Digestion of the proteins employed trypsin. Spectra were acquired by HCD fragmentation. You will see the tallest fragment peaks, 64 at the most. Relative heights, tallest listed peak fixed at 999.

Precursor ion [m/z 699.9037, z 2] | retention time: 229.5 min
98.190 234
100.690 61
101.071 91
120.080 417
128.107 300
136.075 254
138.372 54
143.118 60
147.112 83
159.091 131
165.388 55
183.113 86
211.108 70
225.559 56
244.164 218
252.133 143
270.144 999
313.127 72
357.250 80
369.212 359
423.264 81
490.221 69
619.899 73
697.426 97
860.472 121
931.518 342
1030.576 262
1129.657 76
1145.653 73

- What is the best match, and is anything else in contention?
    (+42.01)-LNVVAFLNELPK (99%)

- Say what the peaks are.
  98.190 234 n/a
100.690 61 n/a
101.071 91 n/a
120.080 417 immonium F
128.107 300 a1
136.075 254 n/a
138.372 54 n/a
143.118 60 n/a
147.112 83 y1
159.091 131 n/a
165.388 55 n/a
183.113 86 n/a
211.108 70 n/a
225.559 56 n/a
244.164 218 y2
252.133 143 b2-H2O
270.144 999 b2
313.127 72 n/a
357.250 80 y3
369.212 359 b3
423.264 81 n/a
490.221 69 n/a
619.899 73 n/a
697.426 97 n/a
860.472 121 n/a
931.518 342 y8
1030.576 262 n/a
1129.657 76 y10
1145.653 73 n/a

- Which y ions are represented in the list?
  y1, y2, y3, y8 and y10.

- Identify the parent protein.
  Nuclear RNA export factor 1 (NXF1, Q9UBU9), residues 460 to 471.

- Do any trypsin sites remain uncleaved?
  No.